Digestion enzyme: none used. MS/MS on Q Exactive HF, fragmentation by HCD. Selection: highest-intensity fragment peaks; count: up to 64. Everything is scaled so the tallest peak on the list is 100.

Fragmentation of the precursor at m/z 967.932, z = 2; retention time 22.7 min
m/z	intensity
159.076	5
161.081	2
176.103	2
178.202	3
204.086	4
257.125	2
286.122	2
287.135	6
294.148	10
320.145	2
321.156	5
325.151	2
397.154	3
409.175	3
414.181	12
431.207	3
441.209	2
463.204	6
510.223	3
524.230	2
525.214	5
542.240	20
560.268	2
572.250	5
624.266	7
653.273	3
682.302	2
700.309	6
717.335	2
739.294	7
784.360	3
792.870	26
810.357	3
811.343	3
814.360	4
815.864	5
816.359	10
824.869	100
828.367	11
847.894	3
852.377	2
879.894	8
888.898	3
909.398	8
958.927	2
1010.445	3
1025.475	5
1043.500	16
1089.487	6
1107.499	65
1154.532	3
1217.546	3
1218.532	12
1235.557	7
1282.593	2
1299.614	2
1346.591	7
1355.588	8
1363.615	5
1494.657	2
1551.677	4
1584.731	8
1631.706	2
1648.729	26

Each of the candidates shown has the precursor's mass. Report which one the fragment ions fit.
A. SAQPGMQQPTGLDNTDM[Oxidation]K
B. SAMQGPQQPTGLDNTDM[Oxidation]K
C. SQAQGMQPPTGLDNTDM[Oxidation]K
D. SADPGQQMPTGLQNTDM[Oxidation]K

A
Series b and y, matched ions: 22 for A, 17 for B, 13 for C and 6 for D.

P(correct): 0.99
Marked peaks:
294.15: y2
409.18: y3
510.22: y4
624.27: y5
739.29: y6
852.38: y7
909.40: y8
1010.45: y9
1107.50: y10
1235.56: y11
1363.62: y12
1494.66: y13
1551.68: y14
1648.73: y15
824.87: y15(2+)
888.90: y16(2+)
159.08: b2
287.14: b3
441.21: b5
572.25: b6
700.31: b7
828.37: b8
560.27: y5-CH4SO
1043.50: y10-CH4SO
1089.49: y10-H2O
1217.55: y11-H2O
1218.53: y11-NH3
1299.61: y12-CH4SO
1346.59: y12-NH3
1584.73: y15-CH4SO
1631.71: y15-NH3
792.87: y15-CH4SO(2+)
815.86: y15-H2O(2+)
816.36: y15-NH3(2+)
879.89: y16-H2O(2+)
810.36: b8-H2O
811.34: b8-NH3
958.93: prec-H2O(2+)
257.13: internal-QQ
286.12: internal-PGM
414.18: internal-QPGM
542.24: internal-PGMQQ